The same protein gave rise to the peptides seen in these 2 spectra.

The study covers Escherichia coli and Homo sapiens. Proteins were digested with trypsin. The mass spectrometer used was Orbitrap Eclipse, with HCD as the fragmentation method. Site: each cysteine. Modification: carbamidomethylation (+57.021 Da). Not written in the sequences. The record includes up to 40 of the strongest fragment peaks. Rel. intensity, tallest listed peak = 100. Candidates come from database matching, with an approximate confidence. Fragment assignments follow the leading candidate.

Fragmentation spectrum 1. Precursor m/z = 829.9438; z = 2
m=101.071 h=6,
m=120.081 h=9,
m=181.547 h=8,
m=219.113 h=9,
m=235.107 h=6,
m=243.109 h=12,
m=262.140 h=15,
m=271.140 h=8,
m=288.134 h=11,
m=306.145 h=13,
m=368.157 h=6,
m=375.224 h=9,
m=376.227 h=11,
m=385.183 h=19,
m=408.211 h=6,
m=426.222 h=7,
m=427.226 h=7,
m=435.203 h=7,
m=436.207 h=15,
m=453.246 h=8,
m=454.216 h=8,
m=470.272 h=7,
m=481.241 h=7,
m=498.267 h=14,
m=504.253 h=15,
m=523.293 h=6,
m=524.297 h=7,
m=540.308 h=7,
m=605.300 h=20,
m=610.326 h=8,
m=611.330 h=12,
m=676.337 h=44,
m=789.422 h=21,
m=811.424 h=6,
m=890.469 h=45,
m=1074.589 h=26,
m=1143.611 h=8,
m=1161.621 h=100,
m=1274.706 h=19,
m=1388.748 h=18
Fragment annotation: 504.25 = y4; 605.30 = y5 +T; 676.34 = y6 +A; 789.42 = y7 +I; 890.47 = y8 +T; 1074.59 = y9 +K(prop); 1161.62 = y10 +S; 1274.71 = y11 +I; 1388.75 = y12 +N; 271.14 = b3 +AAQ; 385.18 = b4 +N; 498.27 = b5 +I; 1143.61 = y10-18; 368.16 = b4-17; 481.24 = b5-17; 427.23 = b8-17^2+; 470.27 = a5; 243.11 = internal-QN; 101.07 = immonium Q
Candidate: AAQNISK(prop)TIATSQNR (highly likely)

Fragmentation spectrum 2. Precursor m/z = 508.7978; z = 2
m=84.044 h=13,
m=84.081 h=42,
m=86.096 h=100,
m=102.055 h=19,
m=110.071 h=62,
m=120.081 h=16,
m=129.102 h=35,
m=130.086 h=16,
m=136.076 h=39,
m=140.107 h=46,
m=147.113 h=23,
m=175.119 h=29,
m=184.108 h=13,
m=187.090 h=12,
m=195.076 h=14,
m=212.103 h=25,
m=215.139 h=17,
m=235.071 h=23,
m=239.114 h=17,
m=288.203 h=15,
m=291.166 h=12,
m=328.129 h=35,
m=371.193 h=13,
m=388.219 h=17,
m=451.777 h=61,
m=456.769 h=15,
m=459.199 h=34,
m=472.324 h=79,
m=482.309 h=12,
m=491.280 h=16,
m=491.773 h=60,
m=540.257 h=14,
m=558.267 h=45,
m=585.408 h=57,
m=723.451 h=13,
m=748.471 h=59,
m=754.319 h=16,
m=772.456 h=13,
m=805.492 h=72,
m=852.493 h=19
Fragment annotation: 175.12 = y1 +R; 288.20 = y2 +L; 472.32 = y3 +K(prop); 585.41 = y4 +I; 748.47 = y5 +Y; 805.49 = y6 +G; 451.78 = y7^2+ +P; 212.10 = b2 +NP; 195.08 = b2-17; 184.11 = a2; 86.10 = immonium L/I; 136.08 = immonium Y
Candidate: NPGYIK(prop)LR (highly likely)

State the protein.
Prohibitin-2 (PHB2, Q99623, Homo sapiens).

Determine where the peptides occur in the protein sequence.
NPGYIKLR (245-252), AAQNISKTIATSQNR (256-270).

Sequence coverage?
Sequence coverage: 23/299 residues, 8%.